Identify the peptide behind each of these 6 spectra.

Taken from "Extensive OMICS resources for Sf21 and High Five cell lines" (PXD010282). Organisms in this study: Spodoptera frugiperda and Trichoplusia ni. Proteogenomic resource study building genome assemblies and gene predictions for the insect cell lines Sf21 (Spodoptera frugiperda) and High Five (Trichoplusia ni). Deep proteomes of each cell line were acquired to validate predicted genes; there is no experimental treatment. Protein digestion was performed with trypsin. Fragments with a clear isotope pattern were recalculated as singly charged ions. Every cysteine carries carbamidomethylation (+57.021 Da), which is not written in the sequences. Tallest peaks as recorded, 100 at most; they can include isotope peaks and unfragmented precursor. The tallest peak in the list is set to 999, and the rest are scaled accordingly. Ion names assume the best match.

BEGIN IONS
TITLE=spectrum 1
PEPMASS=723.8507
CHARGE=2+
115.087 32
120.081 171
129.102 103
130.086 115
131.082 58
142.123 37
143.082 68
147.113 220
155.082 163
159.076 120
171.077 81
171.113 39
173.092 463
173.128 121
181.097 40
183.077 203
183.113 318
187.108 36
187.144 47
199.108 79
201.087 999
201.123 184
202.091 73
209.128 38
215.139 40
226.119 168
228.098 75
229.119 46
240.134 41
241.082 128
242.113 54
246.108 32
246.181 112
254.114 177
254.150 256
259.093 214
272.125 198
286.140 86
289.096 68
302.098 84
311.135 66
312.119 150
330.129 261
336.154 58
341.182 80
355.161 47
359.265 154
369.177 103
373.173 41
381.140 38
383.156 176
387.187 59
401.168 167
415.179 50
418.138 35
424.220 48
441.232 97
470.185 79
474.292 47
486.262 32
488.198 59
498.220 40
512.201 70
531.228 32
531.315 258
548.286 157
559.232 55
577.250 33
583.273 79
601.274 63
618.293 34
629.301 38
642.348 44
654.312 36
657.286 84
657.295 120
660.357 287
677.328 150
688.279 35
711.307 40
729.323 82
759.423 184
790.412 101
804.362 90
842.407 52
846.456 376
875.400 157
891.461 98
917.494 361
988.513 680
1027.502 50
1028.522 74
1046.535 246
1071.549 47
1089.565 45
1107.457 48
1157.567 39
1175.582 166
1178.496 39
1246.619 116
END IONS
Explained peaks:
147.113 → y1+
246.181 → y2+
359.265 → y3+
474.292 → y4+
531.315 → y5+
660.357 → y6+
759.423 → y7+
846.456 → y8+
917.494 → y9+
1046.535 → y10+
1175.582 → y11+
1246.619 → y12+
201.087 → b2+
272.125 → b3+
401.168 → b4+
688.279 → b7+
129.102 → y1-H2O+
130.086 → y1-NH3+
642.348 → y6-H2O+
1028.522 → y10-H2O+
1157.567 → y11-H2O+
183.077 → b2-H2O+
254.114 → b3-H2O+
383.156 → b4-H2O+
512.201 → b5-H2O+
173.092 → a2+
373.173 → a4+
115.087 → internal-AA-CO
131.082 → internal-AS-CO
143.082 → internal-AA
159.076 → internal-AS
187.108 → internal-SV
201.123 → internal-VE-CO
229.119 → internal-VE
241.082 → internal-EE-H2O
259.093 → internal-EE
286.140 → internal-VEG
302.098 → internal-EGD
312.119 → internal-AEE-H2O
330.129 → internal-AEE
387.187 → internal-EASV
202.091 → b2+ 13C
Top hit: EAAEEASVEGDLVK, firm, 99%
Mods: none; Formula: C60H99N15O26; Intensity explained: 58%; Measured neutral mass: 1445.687 Da

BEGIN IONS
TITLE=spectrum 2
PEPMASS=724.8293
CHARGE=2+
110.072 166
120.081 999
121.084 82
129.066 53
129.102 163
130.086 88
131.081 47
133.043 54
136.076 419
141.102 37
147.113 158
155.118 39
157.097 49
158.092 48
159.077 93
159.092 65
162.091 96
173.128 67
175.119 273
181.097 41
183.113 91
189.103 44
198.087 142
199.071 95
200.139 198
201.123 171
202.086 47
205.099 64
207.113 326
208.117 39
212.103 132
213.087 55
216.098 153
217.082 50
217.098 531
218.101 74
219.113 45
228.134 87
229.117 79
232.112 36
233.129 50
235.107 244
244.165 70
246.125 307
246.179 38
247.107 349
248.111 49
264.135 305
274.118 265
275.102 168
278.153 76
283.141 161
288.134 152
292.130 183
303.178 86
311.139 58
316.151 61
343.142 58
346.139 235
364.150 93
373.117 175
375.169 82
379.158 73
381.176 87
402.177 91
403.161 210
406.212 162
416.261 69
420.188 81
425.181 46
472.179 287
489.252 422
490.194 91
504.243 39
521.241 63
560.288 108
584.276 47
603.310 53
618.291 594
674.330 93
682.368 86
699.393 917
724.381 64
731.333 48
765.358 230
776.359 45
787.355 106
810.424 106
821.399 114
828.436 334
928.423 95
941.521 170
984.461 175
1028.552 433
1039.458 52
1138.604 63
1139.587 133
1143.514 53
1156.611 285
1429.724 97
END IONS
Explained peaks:
147.113 → y1+
246.179 → y2+
406.212 → y3+
618.291 → y5+
765.358 → y6+
1143.514 → y9+
235.107 → b2+
521.241 → b5+
928.423 → b8+
129.102 → y1-H2O+
130.086 → y1-NH3+
1039.458 → y8-NH3+
217.098 → b2-H2O+
288.134 → b3-H2O+
375.169 → b4-H2O+
207.113 → a2+
278.153 → a3+
373.117 → internal-PDC
379.158 → internal-SQY
120.081 → immonium F
133.043 → immonium C(cam)
136.076 → immonium Y
121.084 → immonium F 13C
208.117 → a2+ 13C
218.101 → b2-H2O+ 13C
Top hit: FSASQYFPDCVK, firm, 99%
Mods: only the fixed ones; Formula: C66H93N15O20S; Intensity explained: 34%; Measured neutral mass: 1447.644 Da

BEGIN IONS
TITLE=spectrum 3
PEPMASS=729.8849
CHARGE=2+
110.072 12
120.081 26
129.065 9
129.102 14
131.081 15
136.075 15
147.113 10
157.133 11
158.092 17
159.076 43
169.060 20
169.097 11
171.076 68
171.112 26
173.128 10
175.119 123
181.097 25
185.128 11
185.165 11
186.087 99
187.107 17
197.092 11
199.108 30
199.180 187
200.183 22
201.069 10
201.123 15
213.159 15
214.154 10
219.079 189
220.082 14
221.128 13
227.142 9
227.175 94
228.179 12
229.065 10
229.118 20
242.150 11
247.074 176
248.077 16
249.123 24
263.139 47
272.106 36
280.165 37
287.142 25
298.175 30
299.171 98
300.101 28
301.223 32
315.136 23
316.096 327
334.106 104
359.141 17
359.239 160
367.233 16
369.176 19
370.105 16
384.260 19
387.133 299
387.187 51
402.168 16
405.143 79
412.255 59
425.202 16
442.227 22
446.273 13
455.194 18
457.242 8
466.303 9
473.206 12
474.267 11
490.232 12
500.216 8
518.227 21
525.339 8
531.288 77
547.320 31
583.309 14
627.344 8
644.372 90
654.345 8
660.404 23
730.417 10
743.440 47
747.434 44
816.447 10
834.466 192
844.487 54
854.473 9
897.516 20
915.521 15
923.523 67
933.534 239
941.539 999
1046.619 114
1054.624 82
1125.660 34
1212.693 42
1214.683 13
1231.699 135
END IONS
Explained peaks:
175.119 → y1+
359.239 → y3+
474.267 → y4+
531.288 → y5+
644.372 → y6+
743.440 → y7+
844.487 → y8+
941.539 → y9+
1054.624 → y10+
1125.660 → y11+
1212.693 → y12+
247.074 → b2+
334.106 → b3+
405.143 → b4+
518.227 → b5+
158.092 → y1-NH3+
457.242 → y4-NH3+
627.344 → y6-NH3+
923.523 → y9-H2O+
229.065 → b2-H2O+
316.096 → b3-H2O+
387.133 → b4-H2O+
500.216 → b5-H2O+
219.079 → a2+
490.232 → a5+
131.081 → internal-SA-CO
157.133 → internal-AL-CO
159.076 → internal-SA
171.112 → internal-LG
173.128 → internal-TV-CO
181.097 → internal-PT-H2O
185.128 → internal-AL
185.165 → internal-VL-CO
199.108 → internal-PT
201.123 → internal-TV
213.159 → internal-VL
280.165 → internal-PTV-H2O
298.175 → internal-PTV
583.309 → internal-PTVLGD
220.082 → a2+ 13C
248.077 → b2+ 13C
Top hit: DMSALPTVLGDALR, firm, 99%
Mods: none; Formula: C62H107N17O21S; Intensity explained: 61%; Measured neutral mass: 1457.755 Da

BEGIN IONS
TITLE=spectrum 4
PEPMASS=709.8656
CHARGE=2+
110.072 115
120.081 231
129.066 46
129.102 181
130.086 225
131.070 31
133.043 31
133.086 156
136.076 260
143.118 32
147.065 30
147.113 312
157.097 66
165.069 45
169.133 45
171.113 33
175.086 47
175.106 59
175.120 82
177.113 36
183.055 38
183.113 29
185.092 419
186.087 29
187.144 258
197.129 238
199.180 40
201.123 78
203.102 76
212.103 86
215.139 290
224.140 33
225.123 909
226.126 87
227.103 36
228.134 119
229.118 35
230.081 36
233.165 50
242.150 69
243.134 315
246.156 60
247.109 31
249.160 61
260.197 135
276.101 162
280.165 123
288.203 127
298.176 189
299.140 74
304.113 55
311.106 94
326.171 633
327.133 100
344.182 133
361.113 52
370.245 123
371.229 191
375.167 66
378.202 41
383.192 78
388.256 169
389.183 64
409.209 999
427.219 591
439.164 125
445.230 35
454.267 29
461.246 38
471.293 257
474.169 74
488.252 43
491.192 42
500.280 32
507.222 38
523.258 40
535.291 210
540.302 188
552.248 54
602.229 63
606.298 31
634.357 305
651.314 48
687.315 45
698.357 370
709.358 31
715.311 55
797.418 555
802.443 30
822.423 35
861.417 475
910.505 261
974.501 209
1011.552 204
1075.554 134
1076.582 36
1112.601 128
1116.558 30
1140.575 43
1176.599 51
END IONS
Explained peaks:
147.113 → y1+
260.197 → y2+
388.256 → y3+
535.291 → y4+
698.357 → y5+
861.417 → y6+
974.501 → y7+
1075.554 → y8+
1176.599 → y9+
243.134 → b2+
344.182 → b3+
445.230 → b4+
129.102 → y1-H2O+
130.086 → y1-NH3+
370.245 → y3-H2O+
371.229 → y3-NH3+
471.293 → y4-CH4SO+
634.357 → y5-CH4SO+
797.418 → y6-CH4SO+
910.505 → y7-CH4SO+
1011.552 → y8-CH4SO+
1112.601 → y9-CH4SO+
225.123 → b2-H2O+
326.171 → b3-H2O+
427.219 → b4-H2O+
540.302 → b5-H2O+
215.139 → a2+
185.092 → internal-TT-H2O
203.102 → internal-TT
242.150 → internal-QL
276.101 → internal-M(ox)Q
299.140 → internal-YY-CO
311.106 → internal-YM(ox)
327.133 → internal-YY
378.202 → internal-TLY
389.183 → internal-M(ox)QL
439.164 → internal-YM(ox)Q
474.169 → internal-YYM(ox)
552.248 → internal-YM(ox)QL
602.229 → internal-YYM(ox)Q
136.076 → immonium Y
226.126 → b2-H2O+ 13C
Top hit: (ac)-SITTLYYM(ox)QLK, firm, 99%
Mods: acetylation on the N-terminus and oxidation on M8; Formula: C65H103N13O20S; Intensity explained: 67%; Measured neutral mass: 1417.717 Da

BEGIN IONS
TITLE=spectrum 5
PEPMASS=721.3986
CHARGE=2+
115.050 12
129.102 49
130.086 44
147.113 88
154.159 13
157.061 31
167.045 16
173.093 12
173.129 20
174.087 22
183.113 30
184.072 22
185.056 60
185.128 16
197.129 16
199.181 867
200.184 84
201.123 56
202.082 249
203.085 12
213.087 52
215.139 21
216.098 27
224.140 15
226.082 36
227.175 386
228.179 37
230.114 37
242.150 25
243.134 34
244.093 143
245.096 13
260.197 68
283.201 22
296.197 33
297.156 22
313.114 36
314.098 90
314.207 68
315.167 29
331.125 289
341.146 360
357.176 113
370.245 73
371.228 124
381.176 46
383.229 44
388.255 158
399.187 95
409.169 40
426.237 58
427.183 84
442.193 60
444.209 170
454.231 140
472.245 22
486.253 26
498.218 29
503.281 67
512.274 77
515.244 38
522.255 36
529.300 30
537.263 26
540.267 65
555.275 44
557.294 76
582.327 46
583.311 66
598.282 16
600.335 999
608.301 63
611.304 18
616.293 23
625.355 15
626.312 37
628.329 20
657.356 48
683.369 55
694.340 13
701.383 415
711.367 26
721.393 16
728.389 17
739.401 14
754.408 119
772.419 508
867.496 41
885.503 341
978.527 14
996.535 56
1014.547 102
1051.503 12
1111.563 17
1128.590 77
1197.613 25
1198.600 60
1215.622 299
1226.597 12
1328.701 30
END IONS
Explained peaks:
147.113 → y1+
260.197 → y2+
388.255 → y3+
503.281 → y4+
600.335 → y5+
701.383 → y6+
772.419 → y7+
885.503 → y8+
1014.547 → y9+
1128.590 → y10+
1215.622 → y11+
1328.701 → y12+
227.175 → b2+
314.207 → b3+
557.294 → b5+
129.102 → y1-H2O+
130.086 → y1-NH3+
370.245 → y3-H2O+
371.228 → y3-NH3+
486.253 → y4-NH3+
582.327 → y5-H2O+
583.311 → y5-NH3+
683.369 → y6-H2O+
754.408 → y7-H2O+
867.496 → y8-H2O+
996.535 → y9-H2O+
1111.563 → y10-NH3+
1197.613 → y11-H2O+
1198.600 → y11-NH3+
296.197 → b3-H2O+
540.267 → b5-NH3+
199.181 → a2+
529.300 → a5+
721.393 → precursor++
173.093 → internal-AT
173.129 → internal-LS-CO
174.087 → internal-SN-CO
183.113 → internal-LS-H2O
184.072 → internal-SN-H2O
185.128 → internal-LA
201.123 → internal-LS
202.082 → internal-SN
213.087 → internal-PD
215.139 → internal-EL-CO
216.098 → internal-NE-CO
226.082 → internal-NE-H2O
242.150 → internal-QL
243.134 → internal-EL
244.093 → internal-NE
297.156 → internal-LSN-H2O
313.114 → internal-SNE-H2O
315.167 → internal-LSN
331.125 → internal-SNE
341.146 → internal-PDQ
357.176 → internal-NEL
383.229 → internal-LATP
442.193 → internal-TPDQ
444.209 → internal-LSNE
454.231 → internal-PDQL
200.184 → a2+ 13C
203.085 → internal-SN 13C
228.179 → b2+ 13C
245.096 → internal-NE 13C
Top hit: ILSNELATPDQLK, firm, 99%
Mods: none; Formula: C63H108N16O22; Intensity explained: 86%; Measured neutral mass: 1440.783 Da

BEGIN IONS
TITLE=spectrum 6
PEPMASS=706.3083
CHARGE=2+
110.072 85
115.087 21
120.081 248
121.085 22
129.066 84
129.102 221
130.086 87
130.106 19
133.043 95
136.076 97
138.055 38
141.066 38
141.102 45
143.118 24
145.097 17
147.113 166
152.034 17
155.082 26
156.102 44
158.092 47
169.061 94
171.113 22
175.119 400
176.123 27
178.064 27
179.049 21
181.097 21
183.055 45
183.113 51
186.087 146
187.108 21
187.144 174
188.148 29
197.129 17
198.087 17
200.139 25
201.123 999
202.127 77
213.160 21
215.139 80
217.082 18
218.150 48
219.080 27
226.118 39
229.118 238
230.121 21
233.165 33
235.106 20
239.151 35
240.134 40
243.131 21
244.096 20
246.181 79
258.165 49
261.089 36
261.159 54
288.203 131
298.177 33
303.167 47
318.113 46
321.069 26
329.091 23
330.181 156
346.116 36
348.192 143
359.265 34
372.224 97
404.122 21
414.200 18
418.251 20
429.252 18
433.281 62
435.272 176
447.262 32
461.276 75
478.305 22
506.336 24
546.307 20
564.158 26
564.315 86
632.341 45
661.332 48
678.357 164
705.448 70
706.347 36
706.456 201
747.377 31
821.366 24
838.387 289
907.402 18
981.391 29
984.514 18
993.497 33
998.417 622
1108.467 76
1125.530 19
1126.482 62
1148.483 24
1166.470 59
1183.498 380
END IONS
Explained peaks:
175.119 → y1+
288.203 → y2+
435.272 → y3+
564.315 → y4+
678.357 → y5+
838.387 → y6+
998.417 → y7+
1126.482 → y8+
1183.498 → y9+
229.118 → b2+
414.200 → b4+
158.092 → y1-NH3+
546.307 → y4-H2O+
661.332 → y5-NH3+
821.366 → y6-NH3+
981.391 → y7-NH3+
1108.467 → y8-H2O+
1166.470 → y9-NH3+
201.123 → a2+
143.118 → internal-IG-CO
171.113 → internal-IG
186.087 → internal-GQ
233.165 → internal-FI-CO
261.159 → internal-FI
321.069 → internal-CC
346.116 → internal-GQC
404.122 → internal-CNE
564.158 → internal-CCNE
120.081 → immonium F
133.043 → immonium C(cam)
121.085 → immonium F 13C
176.123 → y1+ 13C
202.127 → a2+ 13C
230.121 → b2+ 13C
Top hit: DIGQCCNEFIR, firm, 99%
Mods: only the fixed ones; Formula: C57H90N18O20S2; Intensity explained: 58%; Measured neutral mass: 1410.602 Da